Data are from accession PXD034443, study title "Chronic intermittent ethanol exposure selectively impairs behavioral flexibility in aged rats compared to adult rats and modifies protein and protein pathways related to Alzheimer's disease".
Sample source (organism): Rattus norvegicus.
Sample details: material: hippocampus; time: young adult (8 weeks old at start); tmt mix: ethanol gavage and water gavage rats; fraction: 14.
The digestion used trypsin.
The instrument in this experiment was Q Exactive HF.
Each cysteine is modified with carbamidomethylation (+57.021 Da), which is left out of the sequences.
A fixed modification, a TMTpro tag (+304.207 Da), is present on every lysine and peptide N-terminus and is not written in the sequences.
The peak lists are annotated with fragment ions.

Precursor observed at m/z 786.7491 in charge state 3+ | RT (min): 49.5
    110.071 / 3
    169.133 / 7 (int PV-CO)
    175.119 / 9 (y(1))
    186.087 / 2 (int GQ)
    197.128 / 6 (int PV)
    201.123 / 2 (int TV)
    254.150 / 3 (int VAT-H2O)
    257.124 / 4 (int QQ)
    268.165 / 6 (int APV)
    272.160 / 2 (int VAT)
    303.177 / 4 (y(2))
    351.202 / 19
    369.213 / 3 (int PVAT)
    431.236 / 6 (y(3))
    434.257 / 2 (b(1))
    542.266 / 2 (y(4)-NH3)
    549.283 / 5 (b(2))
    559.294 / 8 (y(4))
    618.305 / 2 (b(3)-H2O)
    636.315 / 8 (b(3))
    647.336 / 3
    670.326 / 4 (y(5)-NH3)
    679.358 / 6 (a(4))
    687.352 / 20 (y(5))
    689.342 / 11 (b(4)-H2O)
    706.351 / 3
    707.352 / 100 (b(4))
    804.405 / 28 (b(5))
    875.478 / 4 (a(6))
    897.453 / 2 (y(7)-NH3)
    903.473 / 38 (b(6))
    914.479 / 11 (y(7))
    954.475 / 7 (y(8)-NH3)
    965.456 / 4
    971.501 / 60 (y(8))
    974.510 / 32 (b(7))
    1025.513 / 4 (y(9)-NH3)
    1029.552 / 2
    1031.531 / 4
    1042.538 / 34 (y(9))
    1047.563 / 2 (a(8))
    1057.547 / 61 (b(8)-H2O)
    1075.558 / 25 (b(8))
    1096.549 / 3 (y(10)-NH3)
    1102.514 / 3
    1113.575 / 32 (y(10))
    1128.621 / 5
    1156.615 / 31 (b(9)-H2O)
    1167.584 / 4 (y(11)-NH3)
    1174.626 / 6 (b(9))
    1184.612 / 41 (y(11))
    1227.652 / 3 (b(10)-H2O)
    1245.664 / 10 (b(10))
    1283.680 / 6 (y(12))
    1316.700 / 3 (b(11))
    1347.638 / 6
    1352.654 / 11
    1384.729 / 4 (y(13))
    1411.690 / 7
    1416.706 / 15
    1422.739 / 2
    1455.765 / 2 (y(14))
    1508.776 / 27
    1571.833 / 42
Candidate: EDSAPVATVAAAGQVQQQQR
Estimated confidence: 0.99
Bond coverage: 18 of 19
Source protein: Protein phosphatase 1 regulatory subunit 14C (Ppp1r14c, Q8R4R9)
Precursor neutral mass: 2357.225 Da
Order not shown by the fragments: Q14-V15